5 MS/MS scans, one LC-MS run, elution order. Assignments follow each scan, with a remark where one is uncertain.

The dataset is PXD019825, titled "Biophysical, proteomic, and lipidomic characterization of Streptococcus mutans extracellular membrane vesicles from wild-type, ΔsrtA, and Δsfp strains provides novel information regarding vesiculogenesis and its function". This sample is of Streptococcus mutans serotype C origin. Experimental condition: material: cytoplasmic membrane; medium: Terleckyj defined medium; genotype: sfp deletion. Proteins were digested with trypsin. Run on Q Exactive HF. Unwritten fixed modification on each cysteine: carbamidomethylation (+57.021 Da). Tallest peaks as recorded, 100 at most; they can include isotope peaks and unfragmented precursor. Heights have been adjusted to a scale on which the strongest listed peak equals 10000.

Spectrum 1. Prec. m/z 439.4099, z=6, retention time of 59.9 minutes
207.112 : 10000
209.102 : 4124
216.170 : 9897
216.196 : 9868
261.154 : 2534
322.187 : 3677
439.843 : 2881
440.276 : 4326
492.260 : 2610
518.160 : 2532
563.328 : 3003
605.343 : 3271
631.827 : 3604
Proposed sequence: AHIILPYHIKLDQLQEASKGDNK (60%)
Precursor neutral mass: 2630.416 Da
Ion assignments: 209.102 b2, 261.154 y2, 322.187 b3

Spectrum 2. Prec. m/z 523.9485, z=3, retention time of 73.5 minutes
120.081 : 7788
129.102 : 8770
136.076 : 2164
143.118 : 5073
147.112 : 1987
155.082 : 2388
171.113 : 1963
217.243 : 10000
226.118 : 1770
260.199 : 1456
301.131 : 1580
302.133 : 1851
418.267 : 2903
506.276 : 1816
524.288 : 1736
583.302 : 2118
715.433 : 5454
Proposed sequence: GLMPGAVDNPSLSAIK (90%)
Modified residues: none | Chemical formula: C68H116N18O22S | Bonds covered: 5 of 15 | Protein: Endolytic murein transglycosylase (mltG, A0AAX1K374) | Organism: Streptococcus mutans | Precursor neutral mass: 1568.824 Da | Stretches of unproven order: G1-L2, M3-N9, P10-L12, S13-A14
Ion assignments: 129.102 y1-H2O, 143.118 a2, 147.112 y1, 171.113 b2, 226.118 internal PGA, 260.199 y2, 418.267 y4, 715.433 y7

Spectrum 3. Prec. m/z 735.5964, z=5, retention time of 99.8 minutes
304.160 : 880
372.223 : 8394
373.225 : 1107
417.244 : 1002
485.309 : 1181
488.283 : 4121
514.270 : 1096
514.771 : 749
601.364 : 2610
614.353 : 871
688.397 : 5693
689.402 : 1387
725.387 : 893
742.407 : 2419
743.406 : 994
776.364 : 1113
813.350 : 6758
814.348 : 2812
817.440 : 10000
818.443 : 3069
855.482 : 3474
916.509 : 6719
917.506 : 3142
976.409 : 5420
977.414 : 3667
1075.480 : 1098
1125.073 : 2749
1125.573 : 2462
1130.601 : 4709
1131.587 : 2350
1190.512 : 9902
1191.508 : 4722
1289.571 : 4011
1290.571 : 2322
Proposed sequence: IKKDPSTAADVFSLPHDQLGQLVDSGVIQEIPQK (60%)
Precursor neutral mass: 3672.946 Da
Ion assignments: 372.223 y3, 373.225 y3 isotope, 485.309 b4, 514.270 b10^2+, 514.771 b10^2+ isotope, 614.353 y5, 725.387 y6-NH3, 742.407 y6, 743.406 y6 isotope, 855.482 y7, 1125.073 b21^2+, 1125.573 b21^2+ isotope

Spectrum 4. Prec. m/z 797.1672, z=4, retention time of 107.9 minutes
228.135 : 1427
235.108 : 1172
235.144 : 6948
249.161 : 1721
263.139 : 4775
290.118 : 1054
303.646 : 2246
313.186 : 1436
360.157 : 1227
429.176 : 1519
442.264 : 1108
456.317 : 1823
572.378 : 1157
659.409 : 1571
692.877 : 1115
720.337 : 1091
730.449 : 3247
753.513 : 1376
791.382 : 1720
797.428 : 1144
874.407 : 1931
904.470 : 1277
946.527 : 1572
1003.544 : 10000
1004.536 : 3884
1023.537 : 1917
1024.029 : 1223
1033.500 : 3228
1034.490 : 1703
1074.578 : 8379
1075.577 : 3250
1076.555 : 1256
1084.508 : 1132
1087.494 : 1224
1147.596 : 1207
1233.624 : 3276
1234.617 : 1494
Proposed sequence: VYATYTQEQVDKIVAAM(+15.99)ALAGSEASLQLAK (90%)
Modified residues: oxidation on M17 | Chemical formula: C140H229N35O47S | Bonds covered: 8 of 29 | Protein: Aldehyde-alcohol dehydrogenase (adhE, A0AAX1K2M4) | Organism: Streptococcus mutans | Precursor neutral mass: 3184.640 Da | Stretches of unproven order: V1-Y2, A3-Q9, V10-L19, S22-E23, L26-K30
Ion assignments: 228.135 internal QV, 235.108 internal YA, 235.144 a2, 263.139 b2, 290.118 internal AAM(+15.99), 313.186 internal QLA, 442.264 y4-NH3, 572.378 y5, 659.409 y6, 730.449 y7, 946.527 y9, 1003.544 y10, 1074.578 y11, 1075.577 y11 isotope, 1084.508 b9

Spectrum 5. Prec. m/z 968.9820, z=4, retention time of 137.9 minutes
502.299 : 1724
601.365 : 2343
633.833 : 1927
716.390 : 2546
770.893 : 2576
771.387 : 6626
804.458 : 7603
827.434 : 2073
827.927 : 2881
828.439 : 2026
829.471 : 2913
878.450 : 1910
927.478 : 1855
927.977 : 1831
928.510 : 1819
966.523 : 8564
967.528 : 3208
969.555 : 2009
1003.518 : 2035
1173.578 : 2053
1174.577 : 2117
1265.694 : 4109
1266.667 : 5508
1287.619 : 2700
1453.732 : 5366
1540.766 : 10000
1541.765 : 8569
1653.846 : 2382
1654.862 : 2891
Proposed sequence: VLAYRPM(+15.99)VQEVLDENDTKTNENLVLAM(+15.99)IYTETK (60%)
Precursor neutral mass: 3871.899 Da
Ion assignments: 770.893 y13^2+, 827.927 y14^2+, 878.450 y15^2+, 928.510 b8-H2O, 1540.766 y13, 1541.765 y13 isotope, 1654.862 y14